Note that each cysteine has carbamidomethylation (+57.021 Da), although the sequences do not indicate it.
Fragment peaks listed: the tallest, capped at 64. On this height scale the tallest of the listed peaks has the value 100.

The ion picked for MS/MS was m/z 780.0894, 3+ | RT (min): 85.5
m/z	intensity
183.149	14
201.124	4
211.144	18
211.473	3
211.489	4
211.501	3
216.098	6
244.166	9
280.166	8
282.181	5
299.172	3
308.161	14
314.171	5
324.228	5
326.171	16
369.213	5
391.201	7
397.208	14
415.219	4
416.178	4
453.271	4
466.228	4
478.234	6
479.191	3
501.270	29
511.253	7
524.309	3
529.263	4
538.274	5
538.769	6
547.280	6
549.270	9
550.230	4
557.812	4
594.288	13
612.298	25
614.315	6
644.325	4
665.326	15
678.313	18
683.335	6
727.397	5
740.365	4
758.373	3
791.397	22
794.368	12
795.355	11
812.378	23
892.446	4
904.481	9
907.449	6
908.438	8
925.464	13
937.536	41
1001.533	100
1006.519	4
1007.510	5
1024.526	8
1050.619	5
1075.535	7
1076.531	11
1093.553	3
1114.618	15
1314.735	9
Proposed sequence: (-17.03)-QTLANTAELVSILPLIEASM(+15.99)PK - confident, 99%
Modifications: cyclisation to pyroglutamate on the N-terminus and oxidation on M20; Formula: C104H176N24O34S; Calculated monoisotopic mass: 2337.2502 Da; Mass error: -1.6 ppm; Intensity explained: 87%; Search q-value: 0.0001; From protein: Slr1557 protein (slr1557, P74588); Location: 260-281; Protein's organism: Synechocystis sp.; Residues whose order the peaks leave open: Q1-L3, S11-I12, P21-K22
Fragment matches: 183.149 = int(LP-CO); 201.124 = int(SI); 211.144 = int(LP); 216.098 = int(NT); 244.166 = y2; 299.172 = int(LAN); 308.161 = b3-H2O; 314.171 = int(AEL); 324.228 = int(ILP); 326.171 = b3; 369.213 = a4; 391.201 = y3; 397.208 = b4; 415.219 = int(TAEL); 416.178 = int(NTAE); 453.271 = int(PLIE); 478.234 = y4; 501.270 = y9 2+; 511.253 = b5; 524.309 = int(PLIEA); 549.270 = y5; 557.812 = y10 2+; 594.288 = b6-H2O; 612.298 = b6; 614.315 = y6-CH4SO; 665.326 = b7-H2O; 678.313 = y6; 683.335 = b7; 727.397 = y7-CH4SO; 791.397 = y7; 794.368 = b8-H2O; 795.355 = b8-NH3; 812.378 = b8; 904.481 = y8; 907.449 = b9-H2O; 908.438 = b9-NH3; 925.464 = b9; 937.536 = y9-CH4SO; 1001.533 = y9; 1006.519 = b10-H2O; 1007.510 = b10-NH3; 1024.526 = b10; 1050.619 = y10-CH4SO; 1093.553 = b11-H2O; 1114.618 = y10; 1314.735 = y12

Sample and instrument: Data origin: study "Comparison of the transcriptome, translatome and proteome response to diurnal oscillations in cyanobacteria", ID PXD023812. Source species: Synechocystis sp. PCC 6803 substr. GT-I. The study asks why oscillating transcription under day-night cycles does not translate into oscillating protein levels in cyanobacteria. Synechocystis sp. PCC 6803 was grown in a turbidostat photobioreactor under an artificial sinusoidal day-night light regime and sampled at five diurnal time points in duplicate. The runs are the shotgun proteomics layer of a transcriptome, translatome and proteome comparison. Conditions of this sample: strain: PCC 6803 substrain GT-I; material: cells; medium: BG-11; setting: turbidostat photobioreactor, artificial day-night light regime, 7% CO2. The digesting enzyme was trypsin. Mass spectrometer Q Exactive HF, fragmentation HCD.